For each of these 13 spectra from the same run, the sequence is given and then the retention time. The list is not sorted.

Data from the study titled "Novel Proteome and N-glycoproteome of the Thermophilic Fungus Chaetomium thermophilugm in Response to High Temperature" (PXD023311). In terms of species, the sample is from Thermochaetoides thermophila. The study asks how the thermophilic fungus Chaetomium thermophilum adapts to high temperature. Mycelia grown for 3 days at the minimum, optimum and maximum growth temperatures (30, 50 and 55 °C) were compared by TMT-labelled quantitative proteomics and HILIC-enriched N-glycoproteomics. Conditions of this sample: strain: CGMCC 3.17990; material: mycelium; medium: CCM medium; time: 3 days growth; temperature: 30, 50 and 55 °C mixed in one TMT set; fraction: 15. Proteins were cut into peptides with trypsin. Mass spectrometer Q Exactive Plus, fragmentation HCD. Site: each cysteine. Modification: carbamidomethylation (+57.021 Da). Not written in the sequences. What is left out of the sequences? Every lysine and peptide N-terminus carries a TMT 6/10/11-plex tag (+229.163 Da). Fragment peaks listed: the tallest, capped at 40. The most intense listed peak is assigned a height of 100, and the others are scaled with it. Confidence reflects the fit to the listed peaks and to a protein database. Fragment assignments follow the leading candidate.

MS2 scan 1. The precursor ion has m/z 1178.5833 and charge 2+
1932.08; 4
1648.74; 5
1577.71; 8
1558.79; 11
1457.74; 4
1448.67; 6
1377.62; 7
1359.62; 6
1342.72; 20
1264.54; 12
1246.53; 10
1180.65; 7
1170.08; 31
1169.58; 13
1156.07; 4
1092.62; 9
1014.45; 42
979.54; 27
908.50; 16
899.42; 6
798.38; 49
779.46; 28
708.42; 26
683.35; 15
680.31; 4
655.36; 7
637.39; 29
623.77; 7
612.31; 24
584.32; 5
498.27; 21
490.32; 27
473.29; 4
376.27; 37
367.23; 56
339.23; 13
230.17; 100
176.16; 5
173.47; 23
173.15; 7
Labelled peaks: y1 376.27; y2 490.32; y3 637.39; y4 708.42; y5 779.46; y6 908.50; y7 979.54; y8 1092.62; y10 1342.72; y11 1457.74; y12 1558.79; b1 367.23; b2 498.27; b3 612.31; b4 683.35; b5 798.38; b6 899.42; b7 1014.45; b9 1264.54; b10 1377.62; b11 1448.67; b12 1577.71; b13 1648.74; y2-NH3 473.29; b9-H2O 1246.53; b9-H2O++ 623.77; b10-H2O 1359.62; b10-H2O++ 680.31; a1 339.23; a3 584.32; a4 655.36; precursor-H2O++ 1169.58; precursor-NH3++ 1170.08; cleaved tag 230.17
Proposed peptide: HMNADTDYSIAEAAFNK [almost certain, 99%]
RT: 24.4 min

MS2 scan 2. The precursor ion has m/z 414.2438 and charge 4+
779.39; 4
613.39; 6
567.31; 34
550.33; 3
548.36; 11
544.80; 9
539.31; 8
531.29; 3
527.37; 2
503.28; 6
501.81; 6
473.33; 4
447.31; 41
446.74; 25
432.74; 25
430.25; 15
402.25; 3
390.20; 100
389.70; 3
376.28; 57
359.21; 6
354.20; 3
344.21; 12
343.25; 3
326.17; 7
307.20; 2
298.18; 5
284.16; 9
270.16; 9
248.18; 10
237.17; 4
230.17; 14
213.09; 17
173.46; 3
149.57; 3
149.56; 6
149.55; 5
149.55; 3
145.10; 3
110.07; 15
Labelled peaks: y1 376.28; y2 447.31; y3 548.36; b1 359.21; b2 430.25; b3 567.31; b3++ 284.16; b5 779.39; b5++ 390.20; b6++ 446.74; b7++ 503.28; b8-H2O++ 544.80; a2 402.25; a3 539.31; int. PD 213.09; int. PDI 326.17; immonium H 110.07; cleaved tag 230.17
Proposed peptide: EAHPDILTTAK [almost certain, 99%]
RT: 15.4 min

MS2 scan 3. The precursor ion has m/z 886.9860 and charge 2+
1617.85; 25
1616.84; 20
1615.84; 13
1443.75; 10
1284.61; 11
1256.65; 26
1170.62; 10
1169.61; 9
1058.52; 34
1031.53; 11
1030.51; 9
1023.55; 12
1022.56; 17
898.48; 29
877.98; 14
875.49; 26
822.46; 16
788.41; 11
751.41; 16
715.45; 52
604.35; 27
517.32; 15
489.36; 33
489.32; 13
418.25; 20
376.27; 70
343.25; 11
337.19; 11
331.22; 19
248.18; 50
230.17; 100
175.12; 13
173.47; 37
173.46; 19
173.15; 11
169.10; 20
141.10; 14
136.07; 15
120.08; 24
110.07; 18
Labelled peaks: y1 376.27; y2 489.36; y4 715.45; y5 875.49; y7 1169.61; y8 1256.65; b1 331.22; b2 418.25; b3 517.32; b4 604.35; b5 751.41; b6 898.48; b7 1058.52; b9 1284.61; a3 489.32; precursor-H2O++ 877.98; immonium F 120.08; cleaved tag 230.17; y7 M+1 1170.62
Proposed peptide: TSVSFFCPELK [almost certain, 99%]
RT: 29.1 min

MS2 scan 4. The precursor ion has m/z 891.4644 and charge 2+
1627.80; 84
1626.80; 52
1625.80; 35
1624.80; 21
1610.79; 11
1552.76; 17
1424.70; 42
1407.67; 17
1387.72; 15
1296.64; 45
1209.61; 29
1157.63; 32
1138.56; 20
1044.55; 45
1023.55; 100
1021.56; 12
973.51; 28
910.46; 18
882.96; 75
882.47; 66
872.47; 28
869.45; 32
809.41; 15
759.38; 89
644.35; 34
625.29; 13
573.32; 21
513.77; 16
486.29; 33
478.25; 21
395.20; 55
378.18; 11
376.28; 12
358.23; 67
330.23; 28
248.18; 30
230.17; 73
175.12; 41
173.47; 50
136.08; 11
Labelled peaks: y1 175.12; y3 395.20; y5 625.29; y7 809.41; y8 910.46; y9 1023.55; y10 1138.56; y11 1209.61; y12 1296.64; y13 1424.70; b1 358.23; b2 486.29; b3 573.32; b4 644.35; b5 759.38; b6 872.47; b7 973.51; b8 1044.55; b9 1157.63; b11 1387.72; y3-NH3 378.18; y13-NH3 1407.67; a1 330.23; precursor-NH3++ 882.96; immonium Y 136.08; cleaved tag 230.17
Proposed peptide: QQSADLTAITEGYR [almost certain, 99%]
RT: 21.6 min

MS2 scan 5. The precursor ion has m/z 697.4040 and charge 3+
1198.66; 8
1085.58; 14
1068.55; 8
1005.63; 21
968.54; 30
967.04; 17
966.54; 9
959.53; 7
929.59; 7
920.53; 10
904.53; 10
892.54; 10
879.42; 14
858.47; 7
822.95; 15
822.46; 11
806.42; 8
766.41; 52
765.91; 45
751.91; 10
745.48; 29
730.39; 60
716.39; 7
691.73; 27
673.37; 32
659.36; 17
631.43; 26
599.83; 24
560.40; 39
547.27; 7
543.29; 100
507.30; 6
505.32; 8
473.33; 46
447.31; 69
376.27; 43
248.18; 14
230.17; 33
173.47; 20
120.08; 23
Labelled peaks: y1 376.27; y2 447.31; y3 560.40; y4 631.43; y5 745.48; y6 892.54; y7 1005.63; b8 1085.58; b8++ 543.29; b9 1198.66; b9++ 599.83; b10++ 673.37; b11++ 730.39; b12++ 765.91; b13++ 822.46; b8-NH3 1068.55; precursor-NH3+++ 691.73; immonium F 120.08; cleaved tag 230.17; b12++ M+1 766.41
Proposed peptide: ESRPTAVDLFNAIAK [almost certain, 99%]
RT: 28.5 min

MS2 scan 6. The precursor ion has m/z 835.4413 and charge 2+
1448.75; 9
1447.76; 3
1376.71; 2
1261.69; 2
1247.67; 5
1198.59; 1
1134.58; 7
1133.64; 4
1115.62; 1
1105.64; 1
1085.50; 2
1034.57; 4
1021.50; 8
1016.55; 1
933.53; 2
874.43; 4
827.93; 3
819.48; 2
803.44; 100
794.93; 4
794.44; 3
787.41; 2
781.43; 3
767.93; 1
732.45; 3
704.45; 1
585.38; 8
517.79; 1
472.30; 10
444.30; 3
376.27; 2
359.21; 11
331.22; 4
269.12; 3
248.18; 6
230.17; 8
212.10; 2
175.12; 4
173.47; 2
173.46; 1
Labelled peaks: y1 175.12; y9 1085.50; y10 1198.59; b1 359.21; b2 472.30; b3 585.38; b4 732.45; b5 819.48; b6 933.53; b7 1034.57; b8 1133.64; b9 1261.69; y7-CH4SO 787.41; y8-CH4SO 874.43; y9-CH4SO 1021.50; y10-CH4SO 1134.58; y11-CH4SO 1247.67; b7-H2O 1016.55; b8-H2O 1115.62; a1 331.22; a2 444.30; a4 704.45; a8 1105.64; precursor-CH4SO++ 803.44; cleaved tag 230.17
Proposed peptide: EIIFSNTVQSM[+15.9949]R [almost certain, 99%]
RT: 21.2 min

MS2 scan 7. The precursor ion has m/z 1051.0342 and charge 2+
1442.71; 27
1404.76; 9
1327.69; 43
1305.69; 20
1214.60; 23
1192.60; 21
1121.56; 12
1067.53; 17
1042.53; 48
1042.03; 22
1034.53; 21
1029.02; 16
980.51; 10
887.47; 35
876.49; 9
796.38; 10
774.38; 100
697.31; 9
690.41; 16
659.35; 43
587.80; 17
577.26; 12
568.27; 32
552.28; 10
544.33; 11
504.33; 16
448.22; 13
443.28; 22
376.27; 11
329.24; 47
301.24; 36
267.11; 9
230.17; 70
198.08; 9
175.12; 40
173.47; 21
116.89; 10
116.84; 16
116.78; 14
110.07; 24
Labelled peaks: y1 175.12; y4 568.27; y5 697.31; y6 796.38; y8 980.51; y9 1067.53; y10 1214.60; y11 1327.69; y12 1442.71; b1 329.24; b2 443.28; b3 544.33; b4 659.35; b5 774.38; b6 887.47; b7 1034.53; b8 1121.56; b9 1192.60; b10 1305.69; b11 1404.76; a1 301.24; precursor-H2O++ 1042.03; precursor-NH3++ 1042.53; cleaved tag 230.17
Proposed peptide: VNTDDIFSALVETYER [almost certain, 99%]
RT: 35.2 min

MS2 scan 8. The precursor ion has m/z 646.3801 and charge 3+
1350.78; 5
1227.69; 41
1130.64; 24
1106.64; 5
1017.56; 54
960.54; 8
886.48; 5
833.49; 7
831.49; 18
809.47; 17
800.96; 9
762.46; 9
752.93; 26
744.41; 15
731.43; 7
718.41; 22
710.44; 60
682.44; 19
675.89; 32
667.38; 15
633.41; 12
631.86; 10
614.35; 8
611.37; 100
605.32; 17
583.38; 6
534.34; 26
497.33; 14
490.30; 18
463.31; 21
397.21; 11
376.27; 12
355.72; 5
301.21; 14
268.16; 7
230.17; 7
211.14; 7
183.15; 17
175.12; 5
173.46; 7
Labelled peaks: y1 175.12; y4 490.30; y5 605.32; y6 718.41; y7 831.49; y8 960.54; y9 1017.56; y10 1130.64; y11 1227.69; y11++ 614.35; b1 301.21; b3 497.33; b4 611.37; b5 710.44; b9 1106.64; a4 583.38; a5 682.44; int. PL-CO 183.15; int. PL 211.14; int. PLG 268.16; int. PLGE 397.21; cleaved tag 230.17
Proposed peptide: APVNVPLGELLDLTTR [almost certain, 99%]
RT: 34.8 min

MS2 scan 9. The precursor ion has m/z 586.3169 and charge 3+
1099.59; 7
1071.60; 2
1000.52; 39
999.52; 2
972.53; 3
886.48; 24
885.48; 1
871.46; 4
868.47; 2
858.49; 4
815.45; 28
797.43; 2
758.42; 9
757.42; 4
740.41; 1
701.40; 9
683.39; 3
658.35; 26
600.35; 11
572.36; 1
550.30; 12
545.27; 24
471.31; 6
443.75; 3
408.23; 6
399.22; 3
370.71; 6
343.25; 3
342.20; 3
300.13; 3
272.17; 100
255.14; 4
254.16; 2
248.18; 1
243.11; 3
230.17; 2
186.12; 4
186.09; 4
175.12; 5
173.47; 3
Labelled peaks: y1 175.12; y2 272.17; y5 545.27; y6 658.35; y7 757.42; y8 871.46; y10 999.52; b1 343.25; b2 471.31; b3 600.35; b4 701.40; b5 758.42; b6 815.45; b7 886.48; b8 1000.52; b9 1099.59; y2-H2O 254.16; y2-NH3 255.14; b4-H2O 683.39; b5-H2O 740.41; b6-H2O 797.43; b7-H2O 868.47; a3 572.36; a7 858.49; a8 972.53; a9 1071.60; int. AN 186.09; int. GAN 243.11; int. GGAN 300.13; cleaved tag 230.17
Proposed peptide: LQETGGANVLGTDPR [almost certain, 99%]
RT: 18.4 min

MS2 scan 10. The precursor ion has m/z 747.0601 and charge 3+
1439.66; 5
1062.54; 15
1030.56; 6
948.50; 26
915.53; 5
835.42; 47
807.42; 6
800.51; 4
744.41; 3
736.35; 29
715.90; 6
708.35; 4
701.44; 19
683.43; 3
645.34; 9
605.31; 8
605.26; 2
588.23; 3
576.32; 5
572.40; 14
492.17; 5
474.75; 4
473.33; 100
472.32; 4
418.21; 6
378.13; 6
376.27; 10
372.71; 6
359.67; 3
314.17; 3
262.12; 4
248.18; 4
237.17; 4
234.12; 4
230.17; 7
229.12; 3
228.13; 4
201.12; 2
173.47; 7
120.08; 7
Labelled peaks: y1 376.27; y2 473.33; y2++ 237.17; y3 572.40; y4 701.44; y5 800.51; y6 915.53; y7 1030.56; b4 576.32; b5 736.35; b6 835.42; b7 948.50; b8 1062.54; b11 1439.66; y4-H2O 683.43; a5 708.35; a6 807.42; int. VE-CO 201.12; int. LN 228.13; int. VE 229.12; int. NF-CO 234.12; int. NF 262.12; int. FDD 378.13; int. NFDD 492.17; immonium F 120.08; cleaved tag 230.17
Proposed peptide: ASSTCVLNFDDVEVPK [almost certain, 99%]
RT: 28.0 min

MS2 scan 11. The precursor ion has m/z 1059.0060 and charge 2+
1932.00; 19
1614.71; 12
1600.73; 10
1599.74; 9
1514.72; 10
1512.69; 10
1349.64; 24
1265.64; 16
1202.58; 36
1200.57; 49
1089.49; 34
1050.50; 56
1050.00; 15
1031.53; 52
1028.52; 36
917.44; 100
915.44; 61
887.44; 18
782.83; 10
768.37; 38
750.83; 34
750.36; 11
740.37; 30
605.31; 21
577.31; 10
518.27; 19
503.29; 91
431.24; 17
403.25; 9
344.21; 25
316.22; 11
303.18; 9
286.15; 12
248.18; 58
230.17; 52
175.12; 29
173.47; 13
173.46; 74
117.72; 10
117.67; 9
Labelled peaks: y1 175.12; y2 303.18; y4 503.29; y8 917.44; y10 1089.49; y11 1202.58; y12 1349.64; y13 1512.69; y14 1599.74; b1 344.21; b2 431.24; b3 518.27; b4 605.31; b5 768.37; b6 915.44; b7 1028.52; b9 1200.57; b13 1614.71; y2-NH3 286.15; b5-H2O 750.36; a1 316.22; a2 403.25; a4 577.31; a5 740.37; a6 887.44; precursor-H2O++ 1050.00; precursor-NH3++ 1050.50; cleaved tag 230.17; y14 M+1 1600.73
Proposed peptide: NSSSYFLGDANNDSLQR [almost certain, 99%]
RT: 20.9 min

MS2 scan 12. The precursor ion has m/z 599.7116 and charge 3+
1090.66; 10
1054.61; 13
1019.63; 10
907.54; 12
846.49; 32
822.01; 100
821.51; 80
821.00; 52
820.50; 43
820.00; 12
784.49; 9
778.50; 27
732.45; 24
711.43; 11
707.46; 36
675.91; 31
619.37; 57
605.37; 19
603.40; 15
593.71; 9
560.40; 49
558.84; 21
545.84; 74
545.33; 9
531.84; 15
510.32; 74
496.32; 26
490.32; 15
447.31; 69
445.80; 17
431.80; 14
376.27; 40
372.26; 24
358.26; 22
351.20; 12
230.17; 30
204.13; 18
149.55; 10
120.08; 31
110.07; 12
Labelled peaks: y1 376.27; y2 447.31; y3 560.40; y4 707.46; y5 778.50; y6 907.54; y7 1054.61; b3++ 372.26; b4++ 445.80; b5 1019.63; b5++ 510.32; b6 1090.66; b6++ 545.84; b7++ 619.37; b8++ 675.91; b9++ 711.43; y1-H2O 358.26; precursor-H2O+++ 593.71; immonium F 120.08; cleaved tag 230.17
Proposed peptide: KGVFEAFLAK [almost certain, 99%]
RT: 29.5 min

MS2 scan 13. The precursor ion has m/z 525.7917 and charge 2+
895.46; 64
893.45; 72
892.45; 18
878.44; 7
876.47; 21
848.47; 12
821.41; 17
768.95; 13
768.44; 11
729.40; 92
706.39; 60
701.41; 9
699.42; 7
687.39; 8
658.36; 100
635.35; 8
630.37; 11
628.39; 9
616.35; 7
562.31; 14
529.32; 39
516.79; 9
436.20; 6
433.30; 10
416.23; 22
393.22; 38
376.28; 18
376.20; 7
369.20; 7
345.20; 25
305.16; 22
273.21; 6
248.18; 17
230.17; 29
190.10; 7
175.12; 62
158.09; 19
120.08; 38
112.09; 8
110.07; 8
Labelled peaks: y1 175.12; y3 393.22; y5 635.35; y6 706.39; b1 345.20; b2 416.23; b3 529.32; b4 658.36; b5 729.40; b6 876.47; y1-NH3 158.09; y2-NH3 305.16; y3-NH3 376.20; a4 630.37; a5 701.41; a6 848.47; precursor-H2O++ 516.79; immonium R-NH3 112.09; immonium F 120.08; cleaved tag 230.17
Proposed peptide: DALEAFR [almost certain, 99%]
RT: 21.0 min